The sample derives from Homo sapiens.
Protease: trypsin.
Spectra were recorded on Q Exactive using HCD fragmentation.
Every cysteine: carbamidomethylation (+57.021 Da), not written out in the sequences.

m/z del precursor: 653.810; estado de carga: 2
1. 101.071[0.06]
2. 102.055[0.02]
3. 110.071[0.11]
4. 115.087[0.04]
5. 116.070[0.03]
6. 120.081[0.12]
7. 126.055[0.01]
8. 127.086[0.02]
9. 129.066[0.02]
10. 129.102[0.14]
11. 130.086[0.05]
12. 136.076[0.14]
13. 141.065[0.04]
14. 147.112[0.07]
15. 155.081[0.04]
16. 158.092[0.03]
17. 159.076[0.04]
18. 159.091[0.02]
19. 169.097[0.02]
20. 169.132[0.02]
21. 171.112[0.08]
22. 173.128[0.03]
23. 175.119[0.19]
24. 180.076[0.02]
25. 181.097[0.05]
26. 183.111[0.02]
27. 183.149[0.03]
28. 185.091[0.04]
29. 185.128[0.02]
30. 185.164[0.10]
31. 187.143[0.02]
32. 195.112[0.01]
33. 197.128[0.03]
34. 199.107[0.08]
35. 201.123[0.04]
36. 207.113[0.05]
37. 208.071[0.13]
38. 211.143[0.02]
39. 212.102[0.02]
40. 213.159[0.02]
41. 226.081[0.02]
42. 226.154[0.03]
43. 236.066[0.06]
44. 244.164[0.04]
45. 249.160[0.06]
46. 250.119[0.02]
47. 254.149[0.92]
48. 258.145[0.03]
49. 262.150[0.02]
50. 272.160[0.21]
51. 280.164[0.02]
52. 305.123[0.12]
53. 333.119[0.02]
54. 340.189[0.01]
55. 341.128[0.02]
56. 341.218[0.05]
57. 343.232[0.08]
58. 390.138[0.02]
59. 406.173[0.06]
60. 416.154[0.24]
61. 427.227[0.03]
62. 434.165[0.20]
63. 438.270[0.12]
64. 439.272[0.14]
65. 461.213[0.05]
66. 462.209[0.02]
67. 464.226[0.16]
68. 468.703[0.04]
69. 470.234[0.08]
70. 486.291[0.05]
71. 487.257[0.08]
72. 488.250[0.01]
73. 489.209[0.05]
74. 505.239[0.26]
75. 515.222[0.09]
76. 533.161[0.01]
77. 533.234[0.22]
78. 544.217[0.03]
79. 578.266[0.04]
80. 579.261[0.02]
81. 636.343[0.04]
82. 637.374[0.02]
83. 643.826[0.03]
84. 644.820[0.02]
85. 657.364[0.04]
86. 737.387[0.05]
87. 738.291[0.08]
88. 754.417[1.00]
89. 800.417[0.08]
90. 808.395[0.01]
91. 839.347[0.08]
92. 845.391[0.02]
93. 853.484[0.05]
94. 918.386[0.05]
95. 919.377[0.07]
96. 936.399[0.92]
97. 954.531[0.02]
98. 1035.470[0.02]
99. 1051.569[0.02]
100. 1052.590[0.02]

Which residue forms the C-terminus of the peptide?
R = arginine.

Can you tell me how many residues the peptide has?
The peptide has 12 residues.

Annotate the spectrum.
y1 175.12
y2 262.15
y4 464.23
y5 578.27
y7 839.35
y8 936.40
y8++ 468.70
y9 1035.47
b2 159.08
b3 272.16
y1-NH3 158.09
y8-H2O 918.39
y8-NH3 919.38
b2-H2O 141.07
b3-H2O 254.15
a3 244.16
internal PTCNA 544.22

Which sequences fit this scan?
ASLVPTCNAMSR - 90%

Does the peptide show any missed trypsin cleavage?
The peptide contains none.

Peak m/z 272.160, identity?
The peak at m/z 272.160 belongs to b3, i.e. the first 3 residues (ASL), charge 1+.

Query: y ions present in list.
y1, y2, y4, y5, y7, y8 and y9.